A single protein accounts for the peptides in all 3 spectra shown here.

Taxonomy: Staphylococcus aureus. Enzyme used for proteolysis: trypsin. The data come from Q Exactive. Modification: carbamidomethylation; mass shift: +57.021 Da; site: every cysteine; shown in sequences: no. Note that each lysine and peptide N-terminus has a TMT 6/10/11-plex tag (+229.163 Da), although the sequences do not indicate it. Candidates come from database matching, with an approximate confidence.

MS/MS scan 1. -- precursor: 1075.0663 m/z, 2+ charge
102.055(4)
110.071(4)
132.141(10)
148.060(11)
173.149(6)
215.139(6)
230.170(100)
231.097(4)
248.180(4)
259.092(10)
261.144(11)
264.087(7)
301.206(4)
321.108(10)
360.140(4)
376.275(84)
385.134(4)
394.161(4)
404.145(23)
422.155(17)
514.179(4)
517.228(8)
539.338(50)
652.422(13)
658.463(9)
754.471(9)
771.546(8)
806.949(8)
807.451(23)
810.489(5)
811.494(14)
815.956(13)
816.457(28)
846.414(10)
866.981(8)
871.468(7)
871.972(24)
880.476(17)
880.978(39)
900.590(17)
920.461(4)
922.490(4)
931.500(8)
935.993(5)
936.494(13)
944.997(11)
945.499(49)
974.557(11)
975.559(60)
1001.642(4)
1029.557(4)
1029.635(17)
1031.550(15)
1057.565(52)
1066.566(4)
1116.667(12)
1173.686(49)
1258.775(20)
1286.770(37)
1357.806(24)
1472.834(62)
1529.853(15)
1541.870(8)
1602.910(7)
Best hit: AKLEESGIADGTEEIE 99%
Fragment matches:
- 102.055: immonium E
- 148.060: y1+
- 230.170: intact tag
- 261.144: y2+
- 301.206: b1+
- 360.140: int TEE
- 658.463: b2+
- 771.546: b3+
- 806.949: b12-H2O++
- 815.956: b12++
- 871.468: b13-H2O++
- 880.476: b13++
- 900.590: b4+
- 935.993: b14-H2O++
- 944.997: b14++
- 1001.642: a5+
- 1029.635: b5+
- 1116.667: b6+
- 1173.686: b7+
- 1258.775: a8+
- 1286.770: b8+
- 1357.806: b9+
- 1472.834: b10+
- 1529.853: b11+

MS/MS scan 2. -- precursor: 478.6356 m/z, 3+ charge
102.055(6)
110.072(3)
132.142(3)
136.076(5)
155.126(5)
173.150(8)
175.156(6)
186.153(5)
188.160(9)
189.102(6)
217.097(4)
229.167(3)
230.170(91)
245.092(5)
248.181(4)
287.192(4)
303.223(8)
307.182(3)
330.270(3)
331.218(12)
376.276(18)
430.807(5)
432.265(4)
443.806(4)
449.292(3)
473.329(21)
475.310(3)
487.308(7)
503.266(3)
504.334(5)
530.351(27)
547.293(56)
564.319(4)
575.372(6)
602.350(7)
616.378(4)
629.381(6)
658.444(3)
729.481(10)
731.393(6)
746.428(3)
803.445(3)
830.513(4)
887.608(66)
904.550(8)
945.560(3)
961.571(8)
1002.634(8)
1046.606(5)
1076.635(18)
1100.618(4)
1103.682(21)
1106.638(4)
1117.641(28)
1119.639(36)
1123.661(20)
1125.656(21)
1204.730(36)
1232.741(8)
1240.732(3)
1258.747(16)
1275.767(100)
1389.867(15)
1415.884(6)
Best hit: TTDKGPK 99%
Fragment matches:
- 230.170: intact tag
- 303.223: a1+
- 331.218: b1+
- 376.276: y1+
- 432.265: b2+
- 473.329: y2+
- 530.351: y3+
- 547.293: b3+
- 887.608: y4+
- 904.550: b4+
- 961.571: b5+
- 1002.634: y5+
- 1103.682: y6+

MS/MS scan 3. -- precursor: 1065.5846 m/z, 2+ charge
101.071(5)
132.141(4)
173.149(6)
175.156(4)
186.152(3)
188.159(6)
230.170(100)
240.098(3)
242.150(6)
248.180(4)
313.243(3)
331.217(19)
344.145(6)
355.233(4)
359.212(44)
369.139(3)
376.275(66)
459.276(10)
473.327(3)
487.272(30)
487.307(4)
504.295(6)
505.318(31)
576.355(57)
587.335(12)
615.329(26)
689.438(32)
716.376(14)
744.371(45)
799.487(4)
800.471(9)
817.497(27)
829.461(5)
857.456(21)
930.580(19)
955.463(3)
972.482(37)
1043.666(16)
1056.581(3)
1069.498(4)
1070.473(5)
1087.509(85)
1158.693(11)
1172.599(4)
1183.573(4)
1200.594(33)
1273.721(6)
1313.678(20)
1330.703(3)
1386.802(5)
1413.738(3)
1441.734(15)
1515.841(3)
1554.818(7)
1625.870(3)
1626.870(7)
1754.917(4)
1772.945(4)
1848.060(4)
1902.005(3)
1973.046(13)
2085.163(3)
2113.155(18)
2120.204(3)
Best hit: EQQELDDIIQIAEK 99%
Fragment matches:
- 101.071: immonium Q
- 230.170: intact tag
- 242.150: int IQ
- 331.217: a1+
- 344.145: int LDD
- 355.233: int IIQ
- 359.212: b1+
- 376.275: y1+
- 459.276: a2+
- 487.272: b2+
- 487.307: y2-H2O+
- 505.318: y2+
- 576.355: y3+
- 587.335: a3+
- 615.329: b3+
- 689.438: y4+
- 716.376: a4+
- 744.371: b4+
- 799.487: y5-H2O+
- 800.471: y5-NH3+
- 817.497: y5+
- 829.461: a5+
- 857.456: b5+
- 930.580: y6+
- 955.463: b6-NH3+
- 972.482: b6+
- 1043.666: y7+
- 1056.581: precursor-H2O++
- 1069.498: b7-H2O+
- 1070.473: b7-NH3+
- 1087.509: b7+
- 1158.693: y8+
- 1172.599: a8+
- 1183.573: b8-NH3+
- 1200.594: b8+
- 1273.721: y9+
- 1313.678: b9+
- 1386.802: y10+
- 1413.738: a10+
- 1441.734: b10+
- 1515.841: y11+
- 1554.818: b11+
- 1625.870: b12+
- 1626.870: y12-NH3+

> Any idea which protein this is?
Regulatory protein RecX (recX, P66002).

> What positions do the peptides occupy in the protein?
TTDKGPK (123-129), EQQELDDIIQIAEK (154-167), AKLEESGIADGTEEIE (257-272).

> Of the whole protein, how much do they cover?
Coverage by residue: 37 of 272 (14%).